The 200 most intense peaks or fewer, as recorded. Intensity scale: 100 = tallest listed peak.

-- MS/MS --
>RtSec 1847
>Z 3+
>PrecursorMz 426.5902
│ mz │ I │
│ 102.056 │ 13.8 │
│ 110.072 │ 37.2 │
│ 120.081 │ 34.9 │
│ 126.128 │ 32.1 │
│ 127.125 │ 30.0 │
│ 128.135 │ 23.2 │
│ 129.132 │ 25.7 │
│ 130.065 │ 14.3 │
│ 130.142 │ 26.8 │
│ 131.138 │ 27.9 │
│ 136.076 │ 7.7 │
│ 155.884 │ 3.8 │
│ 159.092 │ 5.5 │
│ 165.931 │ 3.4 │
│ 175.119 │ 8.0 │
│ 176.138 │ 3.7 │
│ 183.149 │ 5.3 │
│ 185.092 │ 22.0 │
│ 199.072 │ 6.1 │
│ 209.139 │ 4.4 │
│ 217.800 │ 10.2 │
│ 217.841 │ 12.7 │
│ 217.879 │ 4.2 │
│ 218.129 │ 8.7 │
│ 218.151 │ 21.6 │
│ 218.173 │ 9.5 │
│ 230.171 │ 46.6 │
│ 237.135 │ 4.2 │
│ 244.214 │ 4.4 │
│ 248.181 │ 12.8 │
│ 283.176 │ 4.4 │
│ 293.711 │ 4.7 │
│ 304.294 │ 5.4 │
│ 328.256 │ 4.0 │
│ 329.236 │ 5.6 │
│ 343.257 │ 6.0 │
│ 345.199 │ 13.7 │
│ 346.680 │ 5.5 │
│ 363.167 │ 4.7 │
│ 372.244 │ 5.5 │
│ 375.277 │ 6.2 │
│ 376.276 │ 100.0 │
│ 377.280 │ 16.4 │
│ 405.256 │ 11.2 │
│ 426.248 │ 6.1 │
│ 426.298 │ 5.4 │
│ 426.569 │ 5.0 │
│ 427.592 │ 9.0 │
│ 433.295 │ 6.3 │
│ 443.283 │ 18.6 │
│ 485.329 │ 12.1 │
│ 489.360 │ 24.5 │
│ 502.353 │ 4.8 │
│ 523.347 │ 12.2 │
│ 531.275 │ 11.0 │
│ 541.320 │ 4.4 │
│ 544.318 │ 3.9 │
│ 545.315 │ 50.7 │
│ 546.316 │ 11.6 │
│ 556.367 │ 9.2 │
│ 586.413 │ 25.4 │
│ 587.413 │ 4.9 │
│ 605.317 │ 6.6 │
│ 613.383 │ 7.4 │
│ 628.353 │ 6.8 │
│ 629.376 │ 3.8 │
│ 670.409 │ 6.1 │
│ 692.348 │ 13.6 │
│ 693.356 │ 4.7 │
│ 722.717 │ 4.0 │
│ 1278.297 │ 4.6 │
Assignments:
y1 +K(+229.16) 376.276
y2 +L 489.360
y3 +P 586.413
y3^2 293.711
b1 +(+229.16)-L 343.257
b3 +SD 545.315
b4 +M(+15.99) 692.348
b4-64 628.353
p-64^3 405.256
intact tag 230.171
reporter 126.128
reporter 127.125
reporter 128.135
reporter 129.132
reporter 130.142
reporter 131.138
y1 isotope 377.280
b3 isotope 546.316
y3 isotope 587.413
b4 isotope 693.356
Putative peptide: (+229.16)-LSDM(+15.99)PLK(+229.16)
Match confidence: very high
Mods: a TMT 6/10/11-plex tag on the N-terminus, oxidation on M4 and a TMT 6/10/11-plex tag on K7; Molecular formula: C51[13C]8H102N10[15N]2O16S; Monoisotopic mass: 1276.7467 Da; Explained intensity: 52%; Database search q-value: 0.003; Precursor neutral mass: 1276.749 Da

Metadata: Sample: Rattus norvegicus. Recorded for this sample: material: adenohypophysis; multiplexed conditions: negative control and GnRH (gonadorelin) treated. Proteolysis: trypsin. For these measurements the instrument was Q Exactive HF and fragmentation was done by HCD.